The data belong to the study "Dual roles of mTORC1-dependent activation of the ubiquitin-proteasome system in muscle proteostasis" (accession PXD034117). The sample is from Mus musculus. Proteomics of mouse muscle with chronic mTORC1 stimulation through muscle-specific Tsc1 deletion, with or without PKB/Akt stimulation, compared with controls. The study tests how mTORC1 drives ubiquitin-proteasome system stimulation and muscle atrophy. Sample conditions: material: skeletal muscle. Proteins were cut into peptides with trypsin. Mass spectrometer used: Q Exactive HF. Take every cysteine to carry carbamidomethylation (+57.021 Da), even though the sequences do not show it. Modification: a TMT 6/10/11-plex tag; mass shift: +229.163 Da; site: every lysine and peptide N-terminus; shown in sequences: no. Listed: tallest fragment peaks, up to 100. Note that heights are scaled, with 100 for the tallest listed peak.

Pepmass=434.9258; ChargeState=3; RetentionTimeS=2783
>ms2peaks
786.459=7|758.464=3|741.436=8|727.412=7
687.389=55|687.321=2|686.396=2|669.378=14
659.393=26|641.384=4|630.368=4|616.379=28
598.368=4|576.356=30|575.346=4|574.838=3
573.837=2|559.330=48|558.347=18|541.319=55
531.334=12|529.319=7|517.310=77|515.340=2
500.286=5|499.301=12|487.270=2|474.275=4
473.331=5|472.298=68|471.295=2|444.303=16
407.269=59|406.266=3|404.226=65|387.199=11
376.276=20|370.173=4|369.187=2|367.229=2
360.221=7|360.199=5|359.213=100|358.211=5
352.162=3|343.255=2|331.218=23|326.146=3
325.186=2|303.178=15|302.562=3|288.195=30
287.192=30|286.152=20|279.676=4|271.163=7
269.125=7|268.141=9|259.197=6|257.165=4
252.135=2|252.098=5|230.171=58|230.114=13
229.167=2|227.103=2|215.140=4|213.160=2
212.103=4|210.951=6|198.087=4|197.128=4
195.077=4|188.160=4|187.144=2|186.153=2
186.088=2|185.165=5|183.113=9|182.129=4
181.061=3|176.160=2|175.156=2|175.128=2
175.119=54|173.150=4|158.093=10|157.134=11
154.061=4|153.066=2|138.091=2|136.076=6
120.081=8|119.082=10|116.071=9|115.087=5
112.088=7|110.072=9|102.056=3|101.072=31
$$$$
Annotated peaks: y1 +R = 175.119, y2 +Q = 303.178, y3 +T = 404.226, y4 +L = 517.310, y5 +V = 616.379, b1 +E = 359.213, b2 +L = 472.298, b3 +S = 559.330, b4 +Q = 687.389, b5 +V = 786.459, y1-17 = 158.093, y2-17 = 286.152, y3-17 = 387.199, y4-18 = 499.301, y4-17 = 500.286, y5-18 = 598.368, y6-17 = 727.412, b3-18 = 541.319, b4-18 = 669.378, a1 = 331.218, a2 = 444.303, a3 = 531.334, a4 = 659.393, a5 = 758.464, internal VL-28 = 185.165, internal LT-28 = 187.144, internal LT-18 = 197.128, internal TQ-18 = 212.103, internal VL = 213.160, internal LT = 215.140, internal TQ = 230.114, imm. Q = 101.072, imm. E = 102.056, imm. R-17 = 112.088, cleaved tag = 230.171
Call: ELSQVLTQR (confident)
Mods: only the fixed ones; Calculated mass: 1301.7506 Da; Mass error: +3.8 ppm; Explained intensity: 66%; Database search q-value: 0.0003; From protein: F-actin-capping protein subunit beta (Capzb, P47757); Organism: Mus musculus; Measured neutral mass: 1301.756 Da; Residues the ladder does not order: none